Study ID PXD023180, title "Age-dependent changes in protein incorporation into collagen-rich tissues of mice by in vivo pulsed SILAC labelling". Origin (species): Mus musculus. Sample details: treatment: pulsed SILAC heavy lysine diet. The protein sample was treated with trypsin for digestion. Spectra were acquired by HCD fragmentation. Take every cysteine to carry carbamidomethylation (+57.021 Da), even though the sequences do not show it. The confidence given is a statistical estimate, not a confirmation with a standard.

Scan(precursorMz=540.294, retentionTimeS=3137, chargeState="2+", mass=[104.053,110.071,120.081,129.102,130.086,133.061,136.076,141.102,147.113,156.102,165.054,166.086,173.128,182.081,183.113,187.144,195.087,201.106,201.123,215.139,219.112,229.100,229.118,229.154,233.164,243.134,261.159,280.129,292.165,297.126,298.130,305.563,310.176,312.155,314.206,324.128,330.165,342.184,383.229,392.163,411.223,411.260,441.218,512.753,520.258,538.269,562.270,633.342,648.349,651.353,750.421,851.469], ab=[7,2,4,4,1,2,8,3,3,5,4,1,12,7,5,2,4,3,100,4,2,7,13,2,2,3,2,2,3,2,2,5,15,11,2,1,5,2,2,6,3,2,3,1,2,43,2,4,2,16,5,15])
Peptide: DITVLPMYK
Posterior probability: 99%
Modifications: none
Chemical formula: C50H82N10O14S
Calculated mass: 1078.5733 Da
Explained intensity: 78%
Protein match: Collagen alpha-1(XII) chain (Col12a1, Q60847)
Species: Mus musculus
Measured neutral mass: 1078.573 Da
Residues whose order the peaks leave open: D1-I2
Annotated peaks: imm. M 104.053, y1-H2O 129.102, y1-NH3 130.086, imm. Y 136.076, y1 147.113, int IT-CO 187.144, int PM-CO 201.106, a2 201.123, int IT 215.139, int PM 229.100, b2 229.118, y2-H2O 292.165, y2 310.176, b3-H2O 312.155, int ITV 314.206, b3 330.165, int LPM 342.184, int PMY 392.163, b4-H2O 411.223, int TVLP 411.260, y3 441.218, y4-H2O 520.258, y4 538.269, y5 651.353, y6 750.421, y7 851.469